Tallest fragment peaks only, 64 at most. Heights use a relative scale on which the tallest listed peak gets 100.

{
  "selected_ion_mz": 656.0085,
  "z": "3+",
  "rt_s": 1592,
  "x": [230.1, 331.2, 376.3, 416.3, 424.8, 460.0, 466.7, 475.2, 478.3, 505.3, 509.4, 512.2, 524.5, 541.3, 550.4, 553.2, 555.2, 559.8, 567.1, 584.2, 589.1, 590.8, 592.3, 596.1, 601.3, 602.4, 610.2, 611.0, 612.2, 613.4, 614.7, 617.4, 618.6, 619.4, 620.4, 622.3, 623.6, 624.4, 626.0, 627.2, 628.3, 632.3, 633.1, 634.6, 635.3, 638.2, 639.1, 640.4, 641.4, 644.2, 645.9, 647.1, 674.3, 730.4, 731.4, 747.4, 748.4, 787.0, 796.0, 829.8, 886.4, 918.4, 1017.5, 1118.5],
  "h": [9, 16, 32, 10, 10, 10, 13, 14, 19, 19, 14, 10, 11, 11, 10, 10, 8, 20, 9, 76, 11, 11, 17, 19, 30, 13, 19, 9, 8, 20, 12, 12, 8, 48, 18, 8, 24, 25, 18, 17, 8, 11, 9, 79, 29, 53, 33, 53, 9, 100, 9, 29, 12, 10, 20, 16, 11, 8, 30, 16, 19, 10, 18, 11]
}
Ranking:
  LRQDFEEVTTQNEK(+229.16), secure, 99%
Share of listed intensity explained: 27%
Bond coverage: 7 of 13
Protein match: E3 ubiquitin-protein ligase BRE1A (RNF20, Q5VTR2)
Protein positions: 349-362
Protein's organism: Homo sapiens
Precursor neutral mass: 1965.004 Da
Matched peaks:
* 376.3 = y1
* 424.8 = y5^2
* 460.0 = b7^2
* 505.3 = y2
* 509.4 = b8^2
* 559.8 = b9^2
* 601.3 = y3-H2O or b10-H2O^2
* 610.2 = b10^2
* 619.4 = y3
* 620.4 = y3 13C
* 674.3 = b11^2
* 731.4 = b12^2
* 747.4 = y4
* 787.0 = b13-H2O^2
* 796.0 = b13^2
* 918.4 = b7
* 1017.5 = b8
* 1118.5 = b9

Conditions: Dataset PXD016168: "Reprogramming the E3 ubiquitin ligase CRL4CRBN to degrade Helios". Sample species: Homo sapiens. Sample details: run type: fraction series; strain: Jurkat; material: cells; health: T-cell acute lymphoblastic leukemia cell line; time: 4 hours; tmt channels: vehicle (DMSO) x3, ALV1 1 µM, ALV2 1 µM; fraction: 2. Digestion protease: trypsin. The spectra come from Orbitrap Fusion Lumos, and fragmentation was by CID. Low-resolution MS/MS; allow 0.5 m/z on fragment masses.